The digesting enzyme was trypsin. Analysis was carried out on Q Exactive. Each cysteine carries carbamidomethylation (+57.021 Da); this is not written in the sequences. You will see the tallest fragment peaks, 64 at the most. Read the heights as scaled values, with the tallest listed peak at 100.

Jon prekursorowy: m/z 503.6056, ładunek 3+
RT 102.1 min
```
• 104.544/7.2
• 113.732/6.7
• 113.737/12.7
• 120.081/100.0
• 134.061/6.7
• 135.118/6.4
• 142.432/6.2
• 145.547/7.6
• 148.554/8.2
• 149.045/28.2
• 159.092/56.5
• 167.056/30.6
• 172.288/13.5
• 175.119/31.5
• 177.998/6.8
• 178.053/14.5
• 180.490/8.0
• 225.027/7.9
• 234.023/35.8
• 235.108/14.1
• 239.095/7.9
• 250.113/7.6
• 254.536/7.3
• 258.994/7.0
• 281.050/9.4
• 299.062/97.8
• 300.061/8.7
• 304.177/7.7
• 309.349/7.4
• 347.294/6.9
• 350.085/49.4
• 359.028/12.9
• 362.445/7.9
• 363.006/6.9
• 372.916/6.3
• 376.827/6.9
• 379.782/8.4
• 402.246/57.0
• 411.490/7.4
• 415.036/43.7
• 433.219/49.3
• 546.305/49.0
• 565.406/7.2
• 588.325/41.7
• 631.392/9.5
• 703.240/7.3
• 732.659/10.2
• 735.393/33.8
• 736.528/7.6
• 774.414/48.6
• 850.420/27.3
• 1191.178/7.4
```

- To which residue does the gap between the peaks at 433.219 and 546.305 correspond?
  Subtraction gives 113.086, which matches the residue mass of leucine or isoleucine (L/I) (113.084).

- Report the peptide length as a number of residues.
  Its length is 11 residues.

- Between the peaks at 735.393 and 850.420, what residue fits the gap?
  The observed gap, 115.027, agrees with the residue mass of aspartate (D), 115.027.

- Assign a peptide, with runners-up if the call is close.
  * RFELLDFWNLR (99%)

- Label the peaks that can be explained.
  - F immonium, 120.081
- W immonium, 159.092
- y1, 175.119
- b2, 304.177
- y3, 402.246
- b3, 433.219
- b4, 546.305
- y4, 588.325
- y5, 735.393
- b6, 774.414
- y6, 850.420

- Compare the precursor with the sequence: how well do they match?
  Error +0.9 ppm vs. calculated m/z 503.6051.

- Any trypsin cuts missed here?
  Count: 1. Location: after R1.

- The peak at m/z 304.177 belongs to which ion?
  m/z 304.177 corresponds to b2, i.e. the first 2 residues (RF), charge 1+.

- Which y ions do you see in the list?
  y1, y3, y4, y5 and y6.